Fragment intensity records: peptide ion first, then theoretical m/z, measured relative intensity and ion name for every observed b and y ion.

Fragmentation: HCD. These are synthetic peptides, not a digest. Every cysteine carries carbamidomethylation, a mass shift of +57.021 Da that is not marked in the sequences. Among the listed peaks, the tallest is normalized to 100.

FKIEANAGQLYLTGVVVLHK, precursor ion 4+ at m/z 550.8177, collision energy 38
- 147.113 (21) y1
- 276.171 (29) b2
- 284.172 (95) y2
- 352.192 (5) b6^2
- 376.245 (3) y7^2
- 387.711 (4) b7^2
- 389.255 (12) b3
- 397.256 (55) y3
- 426.769 (14) y8^2
- 496.324 (49) y4
- 518.297 (15) b4
- 589.334 (18) b5
- 595.393 (64) y5
- 694.461 (10) y6
- 703.377 (22) b6
- 751.482 (61) y7
- 774.414 (5) b7
- 831.436 (13) b8
- 852.530 (100) y8
- 959.495 (21) b9
- 965.614 (40) y9
- 1128.678 (13) y10
- 1241.762 (3) y11

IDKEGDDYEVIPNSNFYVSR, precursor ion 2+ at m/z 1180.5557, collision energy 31
- 175.119 (3) y1
- 229.118 (1) b2
- 262.151 (4) y2
- 357.213 (2) b3
- 361.219 (2) y3
- 486.256 (7) b4
- 524.283 (2) y4
- 543.277 (2) b5
- 658.304 (6) b6
- 671.351 (2) y5
- 773.331 (7) b7
- 785.394 (2) y6
- 872.426 (3) y7
- 936.395 (6) b8
- 986.469 (3) y8
- 1065.437 (7) b9
- 1066.500 (10) y18^2
- 1083.522 (100) y9
- 1124.014 (2) y19^2
- 1164.505 (14) b10
- 1196.606 (24) y10
- 1277.590 (17) b11
- 1295.674 (12) y11
- 1424.717 (8) y12
- 1587.780 (7) y13
- 1702.807 (4) y14
- 1817.834 (1) y15
- 1874.856 (3) y16

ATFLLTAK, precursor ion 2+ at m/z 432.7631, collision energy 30
- 147.113 (23) y1
- 173.092 (37) b2
- 218.150 (15) y2
- 319.198 (32) y3
- 320.160 (5) b3
- 346.721 (6) y6^2
- 397.245 (3) y7^2
- 545.366 (65) y5
- 692.434 (100) y6
- 793.482 (13) y7

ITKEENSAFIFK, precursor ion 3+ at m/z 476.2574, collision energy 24
- 147.113 (6) y1
- 215.139 (6) b2
- 277.670 (4) y4^2
- 294.181 (12) y2
- 356.705 (1) y6^2
- 358.185 (3) b6^2
- 401.701 (4) b7^2
- 407.265 (7) y3
- 510.753 (1) b9^2
- 554.334 (25) y4
- 601.319 (2) b5
- 606.817 (26) y10^2
- 625.371 (10) y5
- 657.340 (100) y11^2
- 712.403 (8) y6
- 715.362 (2) b6
- 802.394 (2) b7
- 826.446 (2) y7
- 873.431 (1) b8
- 955.488 (2) y8
- 1020.500 (3) b9
- 1084.531 (6) y9

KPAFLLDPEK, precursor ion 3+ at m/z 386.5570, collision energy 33
- 147.113 (30) y1
- 187.108 (9) y3^2
- 226.155 (12) b2
- 276.155 (11) y2
- 279.176 (8) b5^2
- 297.192 (10) b3
- 373.208 (100) y3
- 444.261 (61) b4
- 488.235 (25) y4
- 557.345 (70) b5
- 601.319 (16) y5
- 670.429 (5) b6

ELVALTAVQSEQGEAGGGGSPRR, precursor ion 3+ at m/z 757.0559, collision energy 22
- 243.134 (30) b2
- 342.202 (8) b3
- 413.239 (14) b4
- 526.324 (9) b5
- 629.300 (10) y13^2
- 736.845 (22) y15^2
- 786.380 (32) y16^2
- 821.898 (46) y17^2
- 872.422 (100) y18^2
- 928.964 (44) y19^2
- 964.483 (43) y20^2
- 1014.017 (33) y21^2

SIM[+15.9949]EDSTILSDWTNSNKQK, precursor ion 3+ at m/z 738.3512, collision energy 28
- 147.113 (8) y1
- 201.123 (34) b2
- 275.171 (3) y2
- 348.159 (17) b3
- 403.266 (2) y3
- 410.220 (2) y7^2
- 477.201 (1) b4
- 503.259 (5) y8^2
- 517.309 (2) y4
- 560.773 (2) y9^2
- 592.228 (2) b5
- 660.831 (17) y11^2
- 717.373 (49) y12^2
- 718.384 (13) y6
- 767.897 (12) y13^2
- 811.413 (33) y14^2
- 819.432 (15) y7
- 868.926 (40) y15^2
- 933.447 (68) y16^2
- 1005.511 (13) y8
- 1006.965 (100) y17^2
- 1120.538 (10) y9
- 1207.570 (27) y10
- 1320.654 (16) y11
- 1433.738 (3) y12

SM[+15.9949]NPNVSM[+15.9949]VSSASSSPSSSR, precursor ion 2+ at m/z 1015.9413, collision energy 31
- 235.075 (42) b2
- 349.118 (18) b3
- 533.268 (59) y5
- 620.300 (16) y6
- 659.282 (19) b6
- 707.332 (14) y7
- 794.364 (41) y8
- 841.886 (78) y17^2
- 865.401 (15) y9
- 952.433 (47) y10
- 1039.465 (100) y11
- 1138.533 (51) y12
- 1285.569 (16) y13
- 1372.601 (91) y14

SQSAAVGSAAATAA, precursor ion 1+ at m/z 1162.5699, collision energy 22
- 544.273 (21) b6
- 601.294 (21) b7
- 619.305 (38) y8
- 688.326 (15) b8
- 718.373 (26) y9
- 759.363 (52) b9
- 830.400 (73) b10
- 901.437 (98) b11
- 1002.485 (88) b12
- 1073.522 (100) b13

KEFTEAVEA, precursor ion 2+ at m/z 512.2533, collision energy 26
- 219.098 (19) y2
- 258.145 (4) b2
- 318.166 (3) y3
- 353.674 (8) b6^2
- 506.261 (4) b4
- 635.304 (12) b5
- 706.341 (66) b6
- 805.409 (100) b7
- 934.452 (17) b8

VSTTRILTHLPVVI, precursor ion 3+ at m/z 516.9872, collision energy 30
- 132.102 (47) y1
- 187.108 (3) b2
- 231.170 (11) y2
- 427.292 (2) y4
- 505.293 (46) b9^2
- 561.835 (65) b10^2
- 610.362 (32) b11^2
- 659.896 (100) b12^2
- 709.430 (23) b13^2
- 725.443 (6) y13^2
- 872.520 (5) b8
- 1009.579 (6) b9
- 1122.663 (25) b10

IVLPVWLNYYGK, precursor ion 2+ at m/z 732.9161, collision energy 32
- 147.113 (2) y1
- 204.134 (8) y2
- 213.160 (100) b2
- 326.244 (7) b3
- 367.198 (9) y3
- 423.297 (1) b4
- 472.237 (1) y7^2
- 521.771 (1) y8^2
- 530.261 (9) y4
- 570.298 (35) y9^2
- 626.840 (10) y10^2
- 644.304 (20) y5
- 757.388 (24) y6
- 943.467 (58) y7
- 1042.536 (19) y8
- 1139.588 (75) y9
- 1252.672 (16) y10
- 1351.741 (1) y11